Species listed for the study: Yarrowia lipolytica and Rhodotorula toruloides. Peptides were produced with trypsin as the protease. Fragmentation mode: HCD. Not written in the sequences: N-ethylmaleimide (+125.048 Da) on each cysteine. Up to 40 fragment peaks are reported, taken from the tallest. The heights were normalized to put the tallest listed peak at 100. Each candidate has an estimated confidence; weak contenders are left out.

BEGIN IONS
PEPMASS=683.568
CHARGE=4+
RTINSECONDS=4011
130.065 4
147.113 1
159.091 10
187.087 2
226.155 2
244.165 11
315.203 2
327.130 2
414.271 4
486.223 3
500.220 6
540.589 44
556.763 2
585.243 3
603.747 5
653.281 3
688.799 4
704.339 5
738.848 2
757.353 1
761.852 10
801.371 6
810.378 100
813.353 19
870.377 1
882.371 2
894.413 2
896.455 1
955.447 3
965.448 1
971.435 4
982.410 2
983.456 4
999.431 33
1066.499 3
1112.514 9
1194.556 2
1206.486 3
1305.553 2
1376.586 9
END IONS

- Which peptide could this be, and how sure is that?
  1) NADHFVEWIPN[Deamidated]NVQTAHCDVAPK - strong
2) NADHFVEWIPNN[Deamidated]VQTAHCDVAPK - very weak
The doubt is over which residue is modified.

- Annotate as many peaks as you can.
  y14++ 810.38
y14+++ 540.59
b8 999.43
b7 813.35
y2 244.17
y13++ 761.85
imm(W) 159.09
b9 1112.51
b8++ 500.22
y14-H2O++ 801.37
y12++ 704.34
a8 971.44
y4 414.27
b5 585.24
y9 1066.50
y10 1194.56
y3 315.20
y7 894.41
y2-H2O 226.16
internal-PN[Deamidated]N 327.13
b8-NH3 982.41
b9++ 556.76
y8 965.45
y1 147.11
y6 757.35

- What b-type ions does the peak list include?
  b5, b7, b8 and b9.

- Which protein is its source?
  Tubulin beta chain (RHTO0S_14e04038g, A0A061BKD4, Rhodotorula toruloides), residues 337 to 359; the same sequence is also encoded elsewhere (other genes: 3).

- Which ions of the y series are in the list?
  y1, y2, y3, y4, y6, y7, y8, y9, y10, y12, y13 and y14.